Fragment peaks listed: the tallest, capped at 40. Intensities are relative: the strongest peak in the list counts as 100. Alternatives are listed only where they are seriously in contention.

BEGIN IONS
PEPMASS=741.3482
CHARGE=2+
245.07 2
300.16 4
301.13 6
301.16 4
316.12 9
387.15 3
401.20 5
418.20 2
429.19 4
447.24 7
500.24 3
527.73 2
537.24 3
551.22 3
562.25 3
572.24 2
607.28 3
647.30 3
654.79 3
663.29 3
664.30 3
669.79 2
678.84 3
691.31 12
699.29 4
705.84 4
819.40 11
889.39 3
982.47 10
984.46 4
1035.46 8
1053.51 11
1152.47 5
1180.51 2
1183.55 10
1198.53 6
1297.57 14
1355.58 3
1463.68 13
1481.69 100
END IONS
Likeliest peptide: AIN[Deamidated]EAYKEDYHK [highly likely, 95%]
Backbone bonds with an ion: 10 of 11
Order not shown by the fragments: H11-K12
Matched peaks: b3+ = 300.16 | internal N[Deamidated]EA = 316.12 | y6-H2O++ = 401.20 | b4+ = 429.19 | y3+ = 447.24 | b5+ = 500.24 | y4+ = 562.25 | b6+ = 663.29 | y5+ = 691.31 | y11++ = 705.84 | y6+ = 819.40 | y7+ = 982.47 | b9+ = 1035.46 | y8+ = 1053.51 | b10-H2O+ = 1180.51 | b10+ = 1198.53 | y10+ = 1297.57 | prec+ = 1481.69

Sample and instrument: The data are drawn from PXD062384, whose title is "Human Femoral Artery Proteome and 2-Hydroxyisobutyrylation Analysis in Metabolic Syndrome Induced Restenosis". Organism(s): Homo sapiens. Proteins were proteolysed with trypsin. Instrument used: timsTOF Pro. Fragments with a clear isotope pattern were recalculated as singly charged ions.